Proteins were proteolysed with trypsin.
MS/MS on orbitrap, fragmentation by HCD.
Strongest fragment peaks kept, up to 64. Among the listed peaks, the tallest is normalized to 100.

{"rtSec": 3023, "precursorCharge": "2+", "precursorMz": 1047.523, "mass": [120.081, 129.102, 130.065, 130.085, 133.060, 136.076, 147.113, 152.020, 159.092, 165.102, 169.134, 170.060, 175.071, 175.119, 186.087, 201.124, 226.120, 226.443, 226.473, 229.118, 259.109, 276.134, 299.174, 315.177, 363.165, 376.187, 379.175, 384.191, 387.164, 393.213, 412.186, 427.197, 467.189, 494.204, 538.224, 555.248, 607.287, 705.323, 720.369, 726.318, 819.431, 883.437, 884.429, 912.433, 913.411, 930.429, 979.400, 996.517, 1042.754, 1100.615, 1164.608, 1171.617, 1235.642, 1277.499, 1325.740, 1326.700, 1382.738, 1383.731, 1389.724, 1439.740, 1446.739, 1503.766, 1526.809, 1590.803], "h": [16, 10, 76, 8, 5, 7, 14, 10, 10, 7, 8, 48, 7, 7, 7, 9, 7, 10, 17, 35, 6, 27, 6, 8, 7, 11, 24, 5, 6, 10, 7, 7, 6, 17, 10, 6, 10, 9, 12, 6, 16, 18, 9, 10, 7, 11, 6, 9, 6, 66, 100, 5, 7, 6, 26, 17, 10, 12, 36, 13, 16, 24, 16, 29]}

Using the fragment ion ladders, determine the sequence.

The precursor appears at m/z 1047.523 with charge 2+; its neutral mass is 2093.031 Da.

y ladder as read from the C-terminus, with water plus a proton (19.018) as the base:
y1 175.119: +156.101 = R
y3 379.175: +204.056 = perhaps G + M(+15.99) (order unknown)
y4 494.204: +115.029 = D
y5 607.287: +113.083 = L/I
y6 720.369: +113.082 = L/I
y7 883.437: +163.068 = Y
y8 996.517: +113.080 = L/I
y10 1164.608: +168.091 = perhaps A + P (order unknown)
y11 1235.642: +71.034 = A
y13 1389.724: +154.082 = perhaps G + P (order unknown)
y14 1446.739: +57.015 = G
y15 1503.766: +57.027 = G
y16 1590.803: +87.037 = S
MH+ exceeds the last y ion by 503.24, corresponding to a stretch of undetermined residues

b ions: N-terminus first, starting mass one proton (1.007):
b2 229.118: +228.111 = perhaps D + L/I, or E + V, or M + P (order unknown)
b3 376.187: +147.069 = F
b 705.323: +329.136 = a stretch of undetermined residues
b 930.429: +225.106 = perhaps P + Q (order unknown)

The complement of y 1590.803 lies 128.06 from b 376.187: Q

These steps get as far as (228.111 Da)FQSGG(154.082 Da)A(168.091 Da)LYLLD(204.056 Da)R, leaving the gaps open. Read L as L or I.

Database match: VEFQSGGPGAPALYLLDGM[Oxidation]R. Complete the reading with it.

228.111 = VE (calculated 228.111)
154.082 = PG (calculated 154.074)
168.091 = PA (calculated 168.090)
204.056 = GM[Oxidation] (calculated 204.057)
The peptide's calculated mass is 2093.025 Da.

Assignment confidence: secure
Ion assignments: F immonium = 120.08; Y immonium = 136.08; y1+ = 175.12; a2+ = 201.12; internal PGA = 226.12; b2+ = 229.12; internal FQ = 276.13; y3-CH4SO+ = 315.18; internal FQS = 363.17; b3+ = 376.19; y3+ = 379.18; y4+ = 494.20; y5+ = 607.29; b7+ = 705.32; y6+ = 720.37; y7-CH4SO+ = 819.43; y7+ = 883.44; b10-H2O+ = 912.43; b10-NH3+ = 913.41; b10+ = 930.43; y8+ = 996.52; y10-CH4SO+ = 1100.62; y10+ = 1164.61; y11+ = 1235.64; y14-CH4SO+ = 1382.74; y14-CH4SO+ M+1 = 1383.73; y13+ = 1389.72; y14+ = 1446.74; y15+ = 1503.77; y16+ = 1590.80